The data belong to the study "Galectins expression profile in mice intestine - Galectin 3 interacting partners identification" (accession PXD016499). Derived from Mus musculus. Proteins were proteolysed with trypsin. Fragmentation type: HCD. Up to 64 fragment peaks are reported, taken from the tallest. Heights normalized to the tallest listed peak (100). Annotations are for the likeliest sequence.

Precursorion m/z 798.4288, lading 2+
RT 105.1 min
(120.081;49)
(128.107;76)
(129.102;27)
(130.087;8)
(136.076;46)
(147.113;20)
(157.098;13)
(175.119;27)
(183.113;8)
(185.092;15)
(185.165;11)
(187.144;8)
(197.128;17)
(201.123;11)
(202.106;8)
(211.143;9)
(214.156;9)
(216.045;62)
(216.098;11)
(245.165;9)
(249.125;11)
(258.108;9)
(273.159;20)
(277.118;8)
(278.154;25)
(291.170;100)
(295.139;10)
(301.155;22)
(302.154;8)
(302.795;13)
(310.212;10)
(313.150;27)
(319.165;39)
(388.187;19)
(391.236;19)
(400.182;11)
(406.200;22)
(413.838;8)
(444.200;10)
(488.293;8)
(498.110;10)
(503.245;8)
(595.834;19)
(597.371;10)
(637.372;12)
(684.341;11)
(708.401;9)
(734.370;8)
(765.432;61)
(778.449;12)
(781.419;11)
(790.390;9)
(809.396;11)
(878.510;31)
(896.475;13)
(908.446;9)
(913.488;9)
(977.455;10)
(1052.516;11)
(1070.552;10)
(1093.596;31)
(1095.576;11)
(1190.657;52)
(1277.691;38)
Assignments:
- 291.170: a(2)
- 128.107: a(1)
- 765.432: y(7)
- 1190.657: y(11)
- 120.081: imm. F
- 136.076: imm. Y
- 319.165: b(2)
- 1277.691: y(12)
- 878.510: y(8)
- 1093.596: y(10)
- 129.102: y(1)-H2O
- 313.150: int. PSQ
- 278.154: y(2)
- 406.200: b(3)
- 301.155: b(2)-H2O
- 147.113: y(1)
- 391.236: y(3)
- 595.834: y(11)++
- 388.187: b(3)-H2O
- 185.092: int. SP
- 157.098: int. SP-CO
- 637.372: y(5)
- 216.098: int. SQ
- 400.182: int. SPSQ
- 295.139: int. PSQ-H2O
- 708.401: y(6)
- 503.245: b(4)
- 130.087: y(1)-NH3
Interpretation: [Acetyl]-LYSPSQIGAFVLMK
Estimated probability: 75%